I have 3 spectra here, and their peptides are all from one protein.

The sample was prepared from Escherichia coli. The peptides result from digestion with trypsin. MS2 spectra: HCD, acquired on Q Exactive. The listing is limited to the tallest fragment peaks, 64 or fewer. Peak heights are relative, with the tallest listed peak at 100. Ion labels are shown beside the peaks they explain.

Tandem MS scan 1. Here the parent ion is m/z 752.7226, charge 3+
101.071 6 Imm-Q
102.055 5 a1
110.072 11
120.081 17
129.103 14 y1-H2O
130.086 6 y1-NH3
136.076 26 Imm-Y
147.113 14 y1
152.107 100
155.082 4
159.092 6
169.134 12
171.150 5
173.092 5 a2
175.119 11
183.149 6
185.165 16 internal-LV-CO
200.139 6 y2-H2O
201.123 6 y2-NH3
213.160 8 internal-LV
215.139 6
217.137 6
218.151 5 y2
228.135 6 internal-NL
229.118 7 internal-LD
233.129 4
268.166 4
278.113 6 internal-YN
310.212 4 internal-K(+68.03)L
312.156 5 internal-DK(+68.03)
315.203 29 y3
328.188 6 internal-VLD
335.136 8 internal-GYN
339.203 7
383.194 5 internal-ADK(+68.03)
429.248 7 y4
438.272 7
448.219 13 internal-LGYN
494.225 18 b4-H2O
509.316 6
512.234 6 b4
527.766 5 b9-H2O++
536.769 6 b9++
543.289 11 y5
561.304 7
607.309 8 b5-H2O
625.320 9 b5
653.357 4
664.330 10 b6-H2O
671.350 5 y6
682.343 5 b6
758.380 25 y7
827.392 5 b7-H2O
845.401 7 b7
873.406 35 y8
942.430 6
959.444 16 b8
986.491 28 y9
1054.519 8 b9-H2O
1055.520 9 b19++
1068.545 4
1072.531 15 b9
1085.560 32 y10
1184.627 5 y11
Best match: EADK(+68.03)LGYNLVVLDSQNNPAK (0.99)

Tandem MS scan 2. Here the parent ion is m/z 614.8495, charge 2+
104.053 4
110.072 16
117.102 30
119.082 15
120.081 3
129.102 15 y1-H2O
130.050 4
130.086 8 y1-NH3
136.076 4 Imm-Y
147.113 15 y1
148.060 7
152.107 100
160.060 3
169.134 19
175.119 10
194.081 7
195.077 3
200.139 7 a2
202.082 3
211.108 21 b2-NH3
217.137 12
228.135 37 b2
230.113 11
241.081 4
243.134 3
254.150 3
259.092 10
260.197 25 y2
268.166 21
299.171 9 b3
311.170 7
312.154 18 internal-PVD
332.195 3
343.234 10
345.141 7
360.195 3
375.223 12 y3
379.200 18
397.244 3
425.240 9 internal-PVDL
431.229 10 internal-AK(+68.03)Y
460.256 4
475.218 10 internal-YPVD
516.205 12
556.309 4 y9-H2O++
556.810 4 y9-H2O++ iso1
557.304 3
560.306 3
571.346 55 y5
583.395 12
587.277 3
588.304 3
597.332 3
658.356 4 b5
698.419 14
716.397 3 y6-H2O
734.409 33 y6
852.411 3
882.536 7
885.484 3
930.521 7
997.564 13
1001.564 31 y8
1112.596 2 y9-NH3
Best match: VQAK(+68.03)YPVDLK (0.99)

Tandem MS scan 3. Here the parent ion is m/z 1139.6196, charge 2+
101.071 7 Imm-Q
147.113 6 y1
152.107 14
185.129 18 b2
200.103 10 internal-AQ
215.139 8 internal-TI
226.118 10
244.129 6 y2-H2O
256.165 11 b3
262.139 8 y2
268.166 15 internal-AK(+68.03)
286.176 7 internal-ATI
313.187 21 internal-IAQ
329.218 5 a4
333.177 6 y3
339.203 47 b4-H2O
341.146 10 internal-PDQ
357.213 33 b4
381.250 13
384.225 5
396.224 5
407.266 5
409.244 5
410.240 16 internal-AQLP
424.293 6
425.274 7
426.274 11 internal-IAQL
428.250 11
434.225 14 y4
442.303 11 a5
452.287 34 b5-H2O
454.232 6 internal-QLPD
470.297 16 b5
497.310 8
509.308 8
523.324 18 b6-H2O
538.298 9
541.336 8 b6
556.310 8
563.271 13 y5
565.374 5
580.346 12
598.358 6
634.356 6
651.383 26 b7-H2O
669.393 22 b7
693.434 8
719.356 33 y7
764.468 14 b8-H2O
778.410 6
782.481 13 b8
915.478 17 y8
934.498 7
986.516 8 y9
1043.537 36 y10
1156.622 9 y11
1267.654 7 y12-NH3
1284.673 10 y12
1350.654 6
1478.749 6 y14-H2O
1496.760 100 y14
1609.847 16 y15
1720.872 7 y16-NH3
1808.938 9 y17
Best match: LAATIAQLPDQIGAK(+68.03)GVETADK (0.99)

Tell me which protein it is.
Ribose import binding protein RbsB (rbsB, P02925).

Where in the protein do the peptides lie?
EADKLGYNLVVLDSQNNPAK (51-70), LAATIAQLPDQIGAKGVETADK (254-275), VQAKYPVDLK (282-291).

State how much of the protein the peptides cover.
18% of the sequence (52 out of 296 residues).